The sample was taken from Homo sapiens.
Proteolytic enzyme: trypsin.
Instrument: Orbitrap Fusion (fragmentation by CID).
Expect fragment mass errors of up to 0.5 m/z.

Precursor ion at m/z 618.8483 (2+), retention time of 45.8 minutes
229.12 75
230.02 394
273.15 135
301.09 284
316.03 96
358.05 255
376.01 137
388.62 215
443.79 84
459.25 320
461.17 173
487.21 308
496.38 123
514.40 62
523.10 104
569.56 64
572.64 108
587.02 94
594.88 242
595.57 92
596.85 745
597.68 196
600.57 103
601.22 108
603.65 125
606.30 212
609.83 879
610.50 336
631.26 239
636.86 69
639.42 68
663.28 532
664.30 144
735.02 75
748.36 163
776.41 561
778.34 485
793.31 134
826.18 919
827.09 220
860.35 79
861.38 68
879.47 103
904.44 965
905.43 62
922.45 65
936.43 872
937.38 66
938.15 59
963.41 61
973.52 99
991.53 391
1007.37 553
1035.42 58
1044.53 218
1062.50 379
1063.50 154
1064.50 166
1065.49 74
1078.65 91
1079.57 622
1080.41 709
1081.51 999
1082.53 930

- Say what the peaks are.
  y4 (461.17), y6 +GL (631.26), y7 +F (778.34), y8 +T (879.47), y9 +G (936.43), b1 +(tmt)-A (301.09), b2 +G (358.05), b3 +T (459.25), b4 +F (606.30), b5 +G (663.28), b6 +L (776.41), b7 +Q (904.44), b8 +S (991.53), b9 +A (1062.50), y2-NH3 (229.12), b8-H2O (973.52), b9-H2O (1044.53), a1 (273.15), a6 (748.36), a8 (963.41), y6++ or y3-NH3 (316.03), parent-H2O++ (609.83), b5 isotope (664.30), b7 isotope (905.43), y9 isotope (937.38), b9 isotope (1063.50)

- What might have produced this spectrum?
  #1 (tmt)-AGTFGLQSAR | 99%

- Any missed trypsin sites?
  There are none.

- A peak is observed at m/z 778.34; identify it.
  The m/z 778.34 peak is y7, meaning the last 7 residues (FGLQSAR), charge 1+.

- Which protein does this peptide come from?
  Laminin subunit alpha-2 (LAMA2, P24043), residues 953 to 962.

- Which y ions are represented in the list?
  y4, y6, y7, y8 and y9.